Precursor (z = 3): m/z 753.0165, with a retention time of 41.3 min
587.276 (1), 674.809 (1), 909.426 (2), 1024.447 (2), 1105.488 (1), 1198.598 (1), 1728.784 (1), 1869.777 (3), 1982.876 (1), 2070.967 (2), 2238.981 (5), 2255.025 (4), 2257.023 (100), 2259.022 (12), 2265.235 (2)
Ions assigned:
ion	m/z
b5	587.28
b11 2+	674.81
y7	909.43
y8	1024.45
b9	1105.49
b15	1869.78
b16	1982.88
prec	2257.02
Leading candidate: SVEDRFDQQKN[Deamidated]DYDQLQK (confidence 0.90)
Modifications: deamidation on N11 | Molecular formula: C95H145N27O37 | Monoisotopic mass: 2256.0295 Da | Explained intensity: 80% | Source protein: Desmoplakin (DSP, P15924) | Measured neutral mass: 2256.028 Da | Stretches of unproven order: S1-R5, F6-Q9, D12-Q15, Q17-K18

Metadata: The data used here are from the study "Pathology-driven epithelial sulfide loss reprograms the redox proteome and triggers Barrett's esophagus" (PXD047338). Sample from Homo sapiens. Sample conditions: material: esophageal biopsy. Enzymatic digestion was performed using trypsin. Measured on timsTOF Pro 2.